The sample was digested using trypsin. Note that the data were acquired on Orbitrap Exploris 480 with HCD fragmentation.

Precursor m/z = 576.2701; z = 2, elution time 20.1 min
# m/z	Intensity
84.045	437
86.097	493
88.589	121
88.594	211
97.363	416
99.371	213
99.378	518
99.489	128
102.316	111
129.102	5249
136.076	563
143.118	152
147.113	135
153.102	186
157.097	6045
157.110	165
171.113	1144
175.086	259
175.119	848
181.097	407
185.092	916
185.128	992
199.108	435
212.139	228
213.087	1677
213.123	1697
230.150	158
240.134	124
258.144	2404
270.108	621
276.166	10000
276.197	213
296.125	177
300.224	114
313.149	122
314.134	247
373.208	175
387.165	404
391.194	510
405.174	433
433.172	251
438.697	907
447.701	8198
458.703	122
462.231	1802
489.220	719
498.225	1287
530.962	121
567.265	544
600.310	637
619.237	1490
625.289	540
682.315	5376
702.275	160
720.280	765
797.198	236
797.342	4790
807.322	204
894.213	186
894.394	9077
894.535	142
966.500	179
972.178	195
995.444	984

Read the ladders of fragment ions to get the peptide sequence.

Precursor: m/z 576.2701; charge: 2+; neutral mass: 1150.526 Da.

We read the y series from the C-terminus, starting from water plus a proton (19.018):
y1 175.119: +156.101 = R
y2 276.166: +101.047 = T
y3 391.194: +115.028 = D
y4 462.231: +71.037 = A
y5 625.289: +163.058 = Y
y6 682.315: +57.026 = G
y7 797.342: +115.027 = D
y8 894.394: +97.052 = P
y9 995.444: +101.050 = T
Between the last y ion and the whole peptide (MH+): 156.09 = possibly R, or G + V (order not shown)

b-ion ladder, read starting at the N-terminus, from a single proton (1.007):
b? 157.097: +156.090 = possibly R, or G + V (order not shown)
b? 258.144: +101.047 = T

Sequence with mass gaps: {156.090}TPDGYADTR.

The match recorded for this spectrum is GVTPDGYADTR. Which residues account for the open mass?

The gap of 156.090 is GV, calculated 156.090.
The whole peptide comes to 1150.525 Da, against 1150.526 measured.

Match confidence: 99%
Ion assignments: {"129.102": "a(2)", "136.076": "Y immonium", "157.097": "b(2)", "157.110": "y(1)-H2O", "171.113": "int(TP-CO)", "175.119": "y(1)", "181.097": "int(TP-H2O)", "185.092": "int(PD-CO)", "199.108": "int(TP)", "213.087": "int(PD)", "230.150": "a(3)", "240.134": "b(3)-H2O", "258.144": "b(3)", "270.108": "int(PDG)", "276.166": "y(2)", "296.125": "int(TPD-H2O)", "313.149": "y(5)++", "314.134": "int(TPD)", "391.194": "y(3)", "433.172": "int(PDGY)", "438.697": "y(8)-H2O++", "447.701": "y(8)++", "462.231": "y(4)", "489.220": "y(9)-H2O++", "498.225": "y(9)++", "567.265": "precursor-H2O++", "619.237": "int(PDGYAD)", "625.289": "y(5)", "682.315": "y(6)", "797.342": "y(7)", "894.394": "y(8)", "995.444": "y(9)"}